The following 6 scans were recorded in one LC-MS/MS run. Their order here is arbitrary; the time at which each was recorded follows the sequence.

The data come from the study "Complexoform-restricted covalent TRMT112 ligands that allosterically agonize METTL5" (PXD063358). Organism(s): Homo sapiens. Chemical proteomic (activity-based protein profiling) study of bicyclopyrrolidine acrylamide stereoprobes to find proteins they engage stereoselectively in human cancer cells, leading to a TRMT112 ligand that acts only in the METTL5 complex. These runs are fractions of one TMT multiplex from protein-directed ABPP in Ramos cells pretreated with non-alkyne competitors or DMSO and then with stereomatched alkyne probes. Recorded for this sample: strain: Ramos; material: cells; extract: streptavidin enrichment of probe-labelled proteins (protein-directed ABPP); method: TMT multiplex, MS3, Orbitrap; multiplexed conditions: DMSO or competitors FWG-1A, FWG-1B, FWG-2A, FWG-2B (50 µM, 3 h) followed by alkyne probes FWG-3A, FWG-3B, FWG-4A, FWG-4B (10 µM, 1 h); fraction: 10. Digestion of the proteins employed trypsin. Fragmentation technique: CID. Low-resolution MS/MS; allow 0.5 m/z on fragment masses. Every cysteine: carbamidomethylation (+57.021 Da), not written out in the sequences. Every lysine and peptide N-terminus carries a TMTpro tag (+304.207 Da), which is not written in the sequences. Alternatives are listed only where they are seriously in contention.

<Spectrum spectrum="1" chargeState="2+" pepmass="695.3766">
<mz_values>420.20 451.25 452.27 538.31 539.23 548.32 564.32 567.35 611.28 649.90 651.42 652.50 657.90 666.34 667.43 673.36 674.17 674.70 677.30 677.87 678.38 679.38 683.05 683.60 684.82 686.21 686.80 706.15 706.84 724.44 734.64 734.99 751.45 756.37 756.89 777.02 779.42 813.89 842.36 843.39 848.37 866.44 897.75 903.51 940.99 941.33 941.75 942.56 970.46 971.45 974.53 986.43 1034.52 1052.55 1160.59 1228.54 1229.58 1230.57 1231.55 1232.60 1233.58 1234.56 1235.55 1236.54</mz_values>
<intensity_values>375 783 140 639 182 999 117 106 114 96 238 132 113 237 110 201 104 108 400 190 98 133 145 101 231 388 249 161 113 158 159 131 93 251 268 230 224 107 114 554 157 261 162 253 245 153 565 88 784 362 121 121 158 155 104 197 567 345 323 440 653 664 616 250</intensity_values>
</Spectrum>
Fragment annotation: y4 (611.28), y5 (724.44), y7 (970.46), b1 (420.20), b2 (567.35), b3 (666.34), b4 (779.42), b5 (866.44), b6 (1052.55), b5-H2O (848.37), b6-H2O (1034.52), p-H2O²⁺ (686.21), b3+i (667.43), y7+i (971.45)
Match: DFVLSWYR
ID confidence: very strong, 99%
Elution time: 99.5 minutes

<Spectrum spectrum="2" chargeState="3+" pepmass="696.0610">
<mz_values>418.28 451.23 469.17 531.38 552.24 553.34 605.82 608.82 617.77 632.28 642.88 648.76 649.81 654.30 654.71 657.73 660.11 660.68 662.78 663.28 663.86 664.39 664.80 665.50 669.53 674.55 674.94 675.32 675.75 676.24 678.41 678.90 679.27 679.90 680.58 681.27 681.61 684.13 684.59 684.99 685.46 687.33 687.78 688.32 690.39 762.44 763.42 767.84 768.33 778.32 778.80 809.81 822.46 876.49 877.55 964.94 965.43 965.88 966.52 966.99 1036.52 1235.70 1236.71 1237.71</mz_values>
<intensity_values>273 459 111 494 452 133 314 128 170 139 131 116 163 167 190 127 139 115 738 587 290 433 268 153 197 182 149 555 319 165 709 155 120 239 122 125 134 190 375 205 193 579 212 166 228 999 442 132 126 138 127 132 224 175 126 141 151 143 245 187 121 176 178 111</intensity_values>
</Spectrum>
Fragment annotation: y1 (451.23), y2 (552.24), y4 (762.44), y5 (876.49), y6 (1036.52), y11²⁺ (778.32), b1 (418.28), b2 (531.38), b5 (822.46), b8²⁺ (605.82), b9²⁺ (662.78), b11²⁺ (767.84), y2+i (553.34), y4+i (763.42), y5+i (877.55)
Match: LLPGHNNCNPLTK
ID confidence: very strong, 99%
Elution time: 54.3 minutes

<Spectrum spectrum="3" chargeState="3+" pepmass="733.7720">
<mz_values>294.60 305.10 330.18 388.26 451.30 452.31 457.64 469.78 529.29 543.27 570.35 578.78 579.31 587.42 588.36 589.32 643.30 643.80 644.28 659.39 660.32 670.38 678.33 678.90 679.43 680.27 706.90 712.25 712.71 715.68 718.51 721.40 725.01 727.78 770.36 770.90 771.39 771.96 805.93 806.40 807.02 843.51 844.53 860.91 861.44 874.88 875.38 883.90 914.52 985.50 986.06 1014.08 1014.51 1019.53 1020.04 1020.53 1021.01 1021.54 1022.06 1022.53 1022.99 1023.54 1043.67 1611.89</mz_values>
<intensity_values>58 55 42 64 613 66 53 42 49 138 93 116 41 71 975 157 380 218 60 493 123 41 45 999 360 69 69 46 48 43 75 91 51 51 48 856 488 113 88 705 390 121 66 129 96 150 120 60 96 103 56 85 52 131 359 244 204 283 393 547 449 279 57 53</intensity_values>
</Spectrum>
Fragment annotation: y1 (451.30), y2 (588.36), y2²⁺ (294.60), y3 (659.39), y3²⁺ (330.18), y5 (843.51), y6 (914.52), y6²⁺ (457.64), y7 (1043.67), b3²⁺ (469.78), b4²⁺ (543.27), b5²⁺ (578.78), b6²⁺ (643.30), b7²⁺ (678.90), b9²⁺ (770.90), b10 (1611.89), b10²⁺ (806.40), b11²⁺ (874.88), y2-H2O (570.35), p-H2O³⁺ (727.78), y1+i (452.31), y2+i (589.32), y3+i (660.32), y5+i (844.53)
Match: KSNFAEALAAHK
ID confidence: very strong, 99%
Elution time: 51.8 minutes

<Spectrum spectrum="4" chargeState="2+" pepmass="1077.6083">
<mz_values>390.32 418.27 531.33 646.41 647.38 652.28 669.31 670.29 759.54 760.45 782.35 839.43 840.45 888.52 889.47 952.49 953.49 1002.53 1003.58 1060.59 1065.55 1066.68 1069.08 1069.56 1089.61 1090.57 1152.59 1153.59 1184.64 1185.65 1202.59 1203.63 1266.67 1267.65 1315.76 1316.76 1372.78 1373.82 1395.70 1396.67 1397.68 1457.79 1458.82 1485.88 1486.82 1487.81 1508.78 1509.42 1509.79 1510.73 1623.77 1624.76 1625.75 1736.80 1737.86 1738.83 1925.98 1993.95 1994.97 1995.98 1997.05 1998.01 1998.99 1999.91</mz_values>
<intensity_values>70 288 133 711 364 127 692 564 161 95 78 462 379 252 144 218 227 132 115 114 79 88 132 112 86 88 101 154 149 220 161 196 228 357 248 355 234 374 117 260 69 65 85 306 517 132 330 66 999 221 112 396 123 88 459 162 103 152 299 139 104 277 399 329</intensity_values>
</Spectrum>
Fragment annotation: y5 (669.31), y6 (782.35), y7 (839.43), y8 (952.49), y9 (1065.55), y10 (1152.59), y11 (1266.67), y12 (1395.70), y13 (1508.78), y14 (1623.77), y15 (1736.80), b1 (418.27), b2 (531.33), b3 (646.41), b4 (759.54), b5 (888.52), b6 (1002.53), b7 (1089.61), b8 (1202.59), b9 (1315.76), b10 (1372.78), b11 (1485.88), y5-NH3 (652.28), b8-H2O (1184.64), b8-NH3 (1185.65), a1 (390.32), a11 (1457.79), p-NH3²⁺ (1069.56), b3+i (647.38), b4+i (760.45), b5+i (889.47)
Match: LLDLENSLLGLPSFYR
ID confidence: very strong, 99%
Elution time: 170.1 minutes

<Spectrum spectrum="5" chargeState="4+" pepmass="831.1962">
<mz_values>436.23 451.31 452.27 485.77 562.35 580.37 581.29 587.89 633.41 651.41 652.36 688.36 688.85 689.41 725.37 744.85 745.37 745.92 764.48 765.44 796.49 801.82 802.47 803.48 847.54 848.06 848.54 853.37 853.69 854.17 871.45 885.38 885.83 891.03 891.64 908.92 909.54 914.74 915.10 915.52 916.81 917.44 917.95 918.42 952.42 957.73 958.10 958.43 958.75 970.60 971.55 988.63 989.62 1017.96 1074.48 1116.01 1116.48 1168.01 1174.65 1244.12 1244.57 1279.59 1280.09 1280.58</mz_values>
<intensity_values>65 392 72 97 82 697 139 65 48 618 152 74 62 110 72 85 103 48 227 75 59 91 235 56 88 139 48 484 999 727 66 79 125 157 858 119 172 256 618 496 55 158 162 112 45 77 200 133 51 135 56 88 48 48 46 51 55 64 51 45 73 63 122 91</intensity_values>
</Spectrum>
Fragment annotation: y1 (451.31), y2 (580.37), y3 (651.41), y4 (764.48), y10²⁺ (744.85), b4 (689.41), b5 (802.47), b7 (988.63), b8 (1174.65), b12²⁺ (796.49), b14²⁺ (917.95), b17²⁺ (1116.01), b19²⁺ (1244.12), b20²⁺ (1280.09), y3-H2O (633.41), b7-H2O (970.60), a3 or y2-H2O (562.35), y1+i (452.27), y2+i (581.29), y3+i (652.36), y4+i (765.44), b5+i (803.48), b7-H2O+i (971.55), b7+i (989.62)
Match: LATVISVWNSDTQNPYHQQALAEK
ID confidence: very strong, 99%
Elution time: 113.3 minutes

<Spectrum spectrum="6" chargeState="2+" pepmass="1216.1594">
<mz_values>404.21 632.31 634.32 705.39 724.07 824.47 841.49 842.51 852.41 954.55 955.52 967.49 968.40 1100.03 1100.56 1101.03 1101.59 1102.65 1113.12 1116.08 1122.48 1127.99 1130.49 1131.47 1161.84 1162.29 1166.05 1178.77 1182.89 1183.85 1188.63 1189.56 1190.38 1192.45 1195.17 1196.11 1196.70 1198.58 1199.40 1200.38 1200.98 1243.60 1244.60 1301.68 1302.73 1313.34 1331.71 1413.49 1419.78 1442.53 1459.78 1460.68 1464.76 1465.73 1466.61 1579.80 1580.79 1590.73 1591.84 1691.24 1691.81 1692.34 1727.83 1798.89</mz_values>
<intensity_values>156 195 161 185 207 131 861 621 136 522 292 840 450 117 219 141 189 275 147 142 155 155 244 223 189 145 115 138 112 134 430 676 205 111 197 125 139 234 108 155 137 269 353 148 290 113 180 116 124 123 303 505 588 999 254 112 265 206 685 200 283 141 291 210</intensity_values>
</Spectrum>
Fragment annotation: y7 (841.49), y8 (954.55), y9 (1101.59), y10 (1188.63), y11 (1301.68), y12 (1464.76), y13 (1579.80), b1 (404.21), b3 (634.32), b4 (705.39), b5 (852.41), b6 (967.49), b7 (1130.49), b8 (1243.60), b11 (1590.73), b10-H2O (1459.78), a5 or y7-NH3 (824.47), y8+i (955.52), b6+i (968.40)
Match: VTEAFDYLSFLPLQTVQR
ID confidence: very strong, 99%
Elution time: 165.5 minutes